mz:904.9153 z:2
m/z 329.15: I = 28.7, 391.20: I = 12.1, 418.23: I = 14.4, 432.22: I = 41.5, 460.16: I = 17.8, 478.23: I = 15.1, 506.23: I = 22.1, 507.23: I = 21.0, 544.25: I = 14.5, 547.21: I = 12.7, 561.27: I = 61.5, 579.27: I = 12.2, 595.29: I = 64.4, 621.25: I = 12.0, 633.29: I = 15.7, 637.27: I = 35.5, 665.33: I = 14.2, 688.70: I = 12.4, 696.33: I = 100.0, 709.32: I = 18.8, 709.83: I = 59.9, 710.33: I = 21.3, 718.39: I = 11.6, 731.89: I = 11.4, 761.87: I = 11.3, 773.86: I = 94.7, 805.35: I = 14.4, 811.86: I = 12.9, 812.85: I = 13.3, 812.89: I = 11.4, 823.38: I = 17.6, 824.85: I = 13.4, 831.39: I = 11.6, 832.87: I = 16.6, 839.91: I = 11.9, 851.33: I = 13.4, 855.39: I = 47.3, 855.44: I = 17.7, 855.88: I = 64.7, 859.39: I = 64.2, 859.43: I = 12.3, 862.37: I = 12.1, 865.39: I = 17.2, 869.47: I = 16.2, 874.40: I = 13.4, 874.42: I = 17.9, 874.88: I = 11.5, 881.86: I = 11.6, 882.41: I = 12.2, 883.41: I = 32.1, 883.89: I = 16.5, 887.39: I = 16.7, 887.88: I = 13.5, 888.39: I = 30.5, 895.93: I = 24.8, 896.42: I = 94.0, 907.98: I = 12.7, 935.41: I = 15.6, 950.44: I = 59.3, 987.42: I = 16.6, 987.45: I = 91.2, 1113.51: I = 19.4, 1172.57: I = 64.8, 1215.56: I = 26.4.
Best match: VYENMK[+57.0215]QYTYEQR
Probability correct: 90%
Molecular formula: C79H117N21O26S | Calculated monoisotopic mass: 1807.8199 Da | Precursor error: -2.1 ppm | Matched intensity: 50% | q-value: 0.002 | Precursor neutral mass: 1807.816 Da | Order taken from the database: E11-R13
Fragment matches:
432.22,y3 +EQR
595.29,y4 +Y
696.33,y5 +T
859.39,y6 +Y
987.45,y7 +Q
1172.57,y8 +K[+57.0215]
709.32,y10++ +NM
773.86,y11++ +E
855.39,y12++ +Y
506.23,b4
637.27,b5 +M
950.44,b7 +K[+57.0215]Q
1113.51,b8 +Y
805.35,b6-NH3
478.23,a4
895.93,parent-H2O++
896.42,parent-NH3++

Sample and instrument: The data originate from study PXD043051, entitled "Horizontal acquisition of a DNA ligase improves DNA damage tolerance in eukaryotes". In terms of species, the sample is from Adineta vaga. The digest was prepared with trypsin. The measurements were made on timsTOF Pro.